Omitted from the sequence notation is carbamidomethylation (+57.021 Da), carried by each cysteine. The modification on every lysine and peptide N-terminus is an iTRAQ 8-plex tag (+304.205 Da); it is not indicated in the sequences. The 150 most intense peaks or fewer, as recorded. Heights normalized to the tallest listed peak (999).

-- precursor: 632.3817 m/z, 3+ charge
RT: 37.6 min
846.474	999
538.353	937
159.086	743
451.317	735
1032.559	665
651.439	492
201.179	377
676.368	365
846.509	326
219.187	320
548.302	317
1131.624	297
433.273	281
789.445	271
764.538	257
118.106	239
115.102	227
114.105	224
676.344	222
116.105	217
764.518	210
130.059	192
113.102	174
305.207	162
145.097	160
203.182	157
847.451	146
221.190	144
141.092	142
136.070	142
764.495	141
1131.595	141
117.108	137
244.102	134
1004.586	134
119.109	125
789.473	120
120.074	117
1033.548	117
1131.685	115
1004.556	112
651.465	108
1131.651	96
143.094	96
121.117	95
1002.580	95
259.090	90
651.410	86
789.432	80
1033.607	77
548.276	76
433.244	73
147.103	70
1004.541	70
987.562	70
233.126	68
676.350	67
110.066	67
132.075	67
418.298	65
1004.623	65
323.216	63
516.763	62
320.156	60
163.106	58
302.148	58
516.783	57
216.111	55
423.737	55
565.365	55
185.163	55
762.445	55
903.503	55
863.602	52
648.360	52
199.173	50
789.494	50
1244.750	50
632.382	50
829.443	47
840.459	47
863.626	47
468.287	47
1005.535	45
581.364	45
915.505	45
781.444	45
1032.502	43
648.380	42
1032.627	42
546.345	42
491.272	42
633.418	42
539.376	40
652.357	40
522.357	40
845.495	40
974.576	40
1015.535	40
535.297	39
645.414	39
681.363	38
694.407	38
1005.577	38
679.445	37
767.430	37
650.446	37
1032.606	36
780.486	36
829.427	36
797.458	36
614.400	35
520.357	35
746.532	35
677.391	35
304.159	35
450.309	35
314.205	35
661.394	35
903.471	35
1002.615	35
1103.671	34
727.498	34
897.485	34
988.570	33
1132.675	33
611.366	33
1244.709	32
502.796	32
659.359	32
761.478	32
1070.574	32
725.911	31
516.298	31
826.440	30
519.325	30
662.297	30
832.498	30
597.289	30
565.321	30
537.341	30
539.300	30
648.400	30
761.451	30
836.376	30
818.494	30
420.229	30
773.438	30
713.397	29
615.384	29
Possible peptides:
#1 QDQLGWVLLSK - very high
Modified residues: only the fixed ones; Chemical formula: C73[13C]14H143N21[15N]2O23; Intensity explained: 43%; Bond coverage: 10 of 10; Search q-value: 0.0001; Protein: Protein SIEVE ELEMENT OCCLUSION B (Ahy_A02g005455, A0A445E770); Order not fixed by the main ion series: none
What each peak is: 451.32: y1; 538.35: y2; 651.44: y3; 764.52: y4; 863.60: y5; 433.27: b1; 548.30: b2; 676.35: b3; 789.45: b4; 846.47: b5; 1032.56: b6; 1131.62: b7; 1244.71: b8; 1032.63: y6-NH3; 829.44: b5-NH3; 1015.54: b6-NH3; 648.36: a3; 761.45: a4; 1004.56: a6; 632.38: p+++; 113.10: reporter ion; 114.11: reporter ion; 115.10: reporter ion; 116.11: reporter ion; 117.11: reporter ion; 118.11: reporter ion; 119.11: reporter ion; 121.12: reporter ion

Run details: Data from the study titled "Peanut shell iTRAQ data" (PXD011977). Sample: Arachis hypogaea. Sample conditions: run type: fraction series; material: shell; extract: high-pH reversed-phase peptide fraction; itraq channels: mixed treatment conditions. The sample was digested using trypsin. The mass spectrometer used for acquisition was TripleTOF 5600.